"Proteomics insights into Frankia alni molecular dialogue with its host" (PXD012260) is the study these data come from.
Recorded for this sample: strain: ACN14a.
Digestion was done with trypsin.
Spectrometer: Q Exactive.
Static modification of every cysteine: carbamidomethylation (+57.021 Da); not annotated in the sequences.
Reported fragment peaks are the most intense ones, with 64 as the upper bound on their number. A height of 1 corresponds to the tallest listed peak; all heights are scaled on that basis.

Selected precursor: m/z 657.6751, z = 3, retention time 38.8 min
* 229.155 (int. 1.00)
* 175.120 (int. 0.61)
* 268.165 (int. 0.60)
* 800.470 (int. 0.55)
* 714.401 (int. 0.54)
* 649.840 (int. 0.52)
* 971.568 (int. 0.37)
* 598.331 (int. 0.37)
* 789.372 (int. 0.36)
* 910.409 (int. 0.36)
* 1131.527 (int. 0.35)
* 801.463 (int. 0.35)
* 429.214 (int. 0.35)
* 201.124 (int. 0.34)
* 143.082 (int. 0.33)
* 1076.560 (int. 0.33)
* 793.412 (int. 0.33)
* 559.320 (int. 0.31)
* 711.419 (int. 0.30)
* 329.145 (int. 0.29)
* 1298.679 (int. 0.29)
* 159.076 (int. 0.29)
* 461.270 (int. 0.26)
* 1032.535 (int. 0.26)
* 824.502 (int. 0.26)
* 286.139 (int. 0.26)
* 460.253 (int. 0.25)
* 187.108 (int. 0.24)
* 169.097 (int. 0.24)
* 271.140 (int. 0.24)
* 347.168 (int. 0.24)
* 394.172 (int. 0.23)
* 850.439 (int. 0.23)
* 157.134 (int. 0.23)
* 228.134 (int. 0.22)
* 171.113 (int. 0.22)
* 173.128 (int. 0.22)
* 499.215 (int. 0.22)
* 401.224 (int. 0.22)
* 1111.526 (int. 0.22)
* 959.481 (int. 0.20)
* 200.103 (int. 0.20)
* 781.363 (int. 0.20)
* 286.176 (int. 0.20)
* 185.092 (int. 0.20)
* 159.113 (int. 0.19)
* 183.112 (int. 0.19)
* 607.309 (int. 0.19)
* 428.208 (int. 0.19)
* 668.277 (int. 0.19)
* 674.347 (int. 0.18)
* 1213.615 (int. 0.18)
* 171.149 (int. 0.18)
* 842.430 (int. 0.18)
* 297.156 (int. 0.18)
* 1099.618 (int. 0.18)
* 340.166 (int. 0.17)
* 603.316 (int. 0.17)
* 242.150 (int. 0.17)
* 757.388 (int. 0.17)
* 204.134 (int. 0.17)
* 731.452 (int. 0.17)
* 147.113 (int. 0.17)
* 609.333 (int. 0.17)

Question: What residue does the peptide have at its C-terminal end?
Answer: Arginine [R].

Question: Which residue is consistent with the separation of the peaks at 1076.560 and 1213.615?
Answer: They sit 137.055 apart, and that matches histidine (H) (residue mass 137.059).

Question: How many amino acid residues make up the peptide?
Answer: 19 residues long.

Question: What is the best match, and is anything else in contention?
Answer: SALNTLSAHSETTVVIGDR
Confidence: 0.99
Alternatives: none in contention

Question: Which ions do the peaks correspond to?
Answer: b2+ at 159.076 | y1+ at 175.120 | y3+ at 347.168 | y4+ at 460.253 | y5+ at 559.320 | y11++ at 607.309 | y15++ at 793.412 | y16++ at 850.439 | y10+ at 1076.560 | b11+ at 1111.526 | y11+ at 1213.615
Probable second peptide in the scan: AAAGAFILHSGLGK (2+, m/z 656.87): b2+ at 143.082 | y1+ at 147.113 | y2+ at 204.134 | b4+ at 271.140 | y5+ at 461.270 | y6+ at 598.331 | y7+ at 711.419 | y8+ at 824.502 | y9+ at 971.568